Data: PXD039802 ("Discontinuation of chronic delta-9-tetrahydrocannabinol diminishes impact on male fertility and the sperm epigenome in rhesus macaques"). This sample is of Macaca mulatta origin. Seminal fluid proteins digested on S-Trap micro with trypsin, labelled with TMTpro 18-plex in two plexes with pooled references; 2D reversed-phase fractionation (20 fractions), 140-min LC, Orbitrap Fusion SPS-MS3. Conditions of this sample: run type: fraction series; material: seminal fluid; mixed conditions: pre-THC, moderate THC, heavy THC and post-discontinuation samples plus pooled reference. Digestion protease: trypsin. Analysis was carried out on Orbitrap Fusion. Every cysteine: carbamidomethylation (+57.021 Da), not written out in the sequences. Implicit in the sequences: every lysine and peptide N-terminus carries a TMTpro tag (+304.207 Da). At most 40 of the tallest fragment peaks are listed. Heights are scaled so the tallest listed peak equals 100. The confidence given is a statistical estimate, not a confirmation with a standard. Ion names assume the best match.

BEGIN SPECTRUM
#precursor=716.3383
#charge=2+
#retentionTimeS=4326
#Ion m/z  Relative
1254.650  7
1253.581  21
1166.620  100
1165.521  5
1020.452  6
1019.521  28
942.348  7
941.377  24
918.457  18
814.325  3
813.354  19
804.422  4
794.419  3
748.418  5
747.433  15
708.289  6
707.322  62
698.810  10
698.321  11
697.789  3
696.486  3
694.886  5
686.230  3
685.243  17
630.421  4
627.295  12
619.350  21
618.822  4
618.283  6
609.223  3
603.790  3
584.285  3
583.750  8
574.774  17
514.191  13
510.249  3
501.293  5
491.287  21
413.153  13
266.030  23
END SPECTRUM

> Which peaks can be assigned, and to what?
413.15,y3
491.29,b1
514.19,y4
619.35,b2
685.24,y6
707.32,prec-H2O^2+
747.43,b3
804.42,b4
918.46,b5
941.38,y8
1019.52,b6
1166.62,b7
1253.58,b8

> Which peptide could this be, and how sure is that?
WQQGNTFSC
Certainty: confident